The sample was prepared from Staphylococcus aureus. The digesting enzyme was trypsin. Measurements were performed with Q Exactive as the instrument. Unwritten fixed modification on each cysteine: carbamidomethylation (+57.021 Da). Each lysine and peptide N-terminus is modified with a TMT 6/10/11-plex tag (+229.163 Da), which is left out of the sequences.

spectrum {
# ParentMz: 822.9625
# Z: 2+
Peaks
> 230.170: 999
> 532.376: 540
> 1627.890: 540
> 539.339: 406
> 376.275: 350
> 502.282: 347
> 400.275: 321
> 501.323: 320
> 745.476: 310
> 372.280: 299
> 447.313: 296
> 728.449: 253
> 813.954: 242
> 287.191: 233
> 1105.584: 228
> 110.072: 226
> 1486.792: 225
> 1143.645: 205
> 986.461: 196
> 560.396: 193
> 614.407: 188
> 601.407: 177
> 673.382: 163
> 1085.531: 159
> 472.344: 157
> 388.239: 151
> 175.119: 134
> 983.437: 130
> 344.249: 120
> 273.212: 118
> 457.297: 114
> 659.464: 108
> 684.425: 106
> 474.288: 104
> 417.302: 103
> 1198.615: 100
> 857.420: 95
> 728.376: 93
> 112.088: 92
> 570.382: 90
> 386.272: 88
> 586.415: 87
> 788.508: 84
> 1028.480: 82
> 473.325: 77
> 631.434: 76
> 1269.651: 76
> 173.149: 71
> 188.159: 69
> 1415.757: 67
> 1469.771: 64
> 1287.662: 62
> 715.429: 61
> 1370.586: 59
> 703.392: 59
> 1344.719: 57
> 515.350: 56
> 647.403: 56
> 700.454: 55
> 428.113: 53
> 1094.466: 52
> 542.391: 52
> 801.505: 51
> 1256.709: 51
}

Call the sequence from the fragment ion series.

The precursor at m/z 822.9625 with charge 2+ has a neutral mass of 1643.910 Da.

y series | from C-terminus | start H2O + H+ (19.018):
y1 376.275: +357.257 = K(+229.16)
y2 447.313: +71.038 = A
y3 560.396: +113.083 = L/I
y4 659.464: +99.068 = V
y5 788.508: +129.044 = E
y? 1143.645: +355.137 = a gap that this step does not resolve
y? 1344.719: +201.074 = possibly N + S
From the last y ion to the intact peptide (MH+): 300.20 = A with the terminal +229.16

Here is the b series, read from the N-terminus and starting from a proton (1.007):
b2 388.239: +387.232 = possibly A + S, or G + T, after taking off the terminal +229.16
b3 502.282: +114.043 = N
b5 728.376: +226.094 = possibly E + P
b6 857.420: +129.044 = E
b7 986.461: +129.041 = E
b8 1085.531: +99.070 = V
b9 1198.615: +113.084 = L/I
b10 1269.651: +71.036 = A
Subtract the last b ion from the whole peptide (MH+, less water): 357.26 = K(+229.16)

Between the cleavages of b 388.239 and y 1344.719, by the precursor mass: 87.03 = S

Sequence with mass gaps: ASN{226.094}EEVLAK. L stands for leucine or isoleucine, which have the same mass.

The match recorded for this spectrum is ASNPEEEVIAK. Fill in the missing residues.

226.094: PE, 226.095 by calculation
The whole peptide comes to 1643.914 Da, against 1643.910 measured.

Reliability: confident
Peak assignments: y1 376.275, y2 447.313, y3 560.396, y4 659.464, y5 788.508, y8 1143.645, y10 1344.719, b2 388.239, b3 502.282, b5 728.376, b6 857.420, b7 986.461, b8 1085.531, b9 1198.615, b10 1269.651, a1 273.212, a3 474.288, precursor-H2O²⁺ 813.954, tag ion 230.170